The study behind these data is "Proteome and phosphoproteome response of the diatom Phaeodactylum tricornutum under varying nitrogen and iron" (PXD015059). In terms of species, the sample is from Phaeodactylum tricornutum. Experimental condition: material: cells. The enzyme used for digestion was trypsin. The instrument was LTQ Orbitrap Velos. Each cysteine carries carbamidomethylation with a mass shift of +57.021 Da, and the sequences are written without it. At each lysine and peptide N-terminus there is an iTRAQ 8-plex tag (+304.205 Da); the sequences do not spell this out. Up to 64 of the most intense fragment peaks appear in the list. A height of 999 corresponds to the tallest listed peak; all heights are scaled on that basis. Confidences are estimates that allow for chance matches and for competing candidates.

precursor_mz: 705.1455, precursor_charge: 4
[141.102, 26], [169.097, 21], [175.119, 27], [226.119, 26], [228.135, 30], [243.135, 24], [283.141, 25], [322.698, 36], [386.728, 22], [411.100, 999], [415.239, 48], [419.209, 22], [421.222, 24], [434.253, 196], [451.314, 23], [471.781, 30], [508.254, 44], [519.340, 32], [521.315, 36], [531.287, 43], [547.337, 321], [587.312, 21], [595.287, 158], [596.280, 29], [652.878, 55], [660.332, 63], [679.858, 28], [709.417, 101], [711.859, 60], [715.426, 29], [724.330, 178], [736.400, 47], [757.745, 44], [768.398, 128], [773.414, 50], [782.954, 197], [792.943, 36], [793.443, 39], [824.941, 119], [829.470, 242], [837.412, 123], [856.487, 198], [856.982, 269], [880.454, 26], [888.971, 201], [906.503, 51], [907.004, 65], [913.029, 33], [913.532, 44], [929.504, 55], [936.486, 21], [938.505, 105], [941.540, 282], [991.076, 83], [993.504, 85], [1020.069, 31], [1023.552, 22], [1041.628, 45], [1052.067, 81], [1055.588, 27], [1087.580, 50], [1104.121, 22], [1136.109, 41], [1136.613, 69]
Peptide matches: no confident match
Neutral mass: 2816.553 Da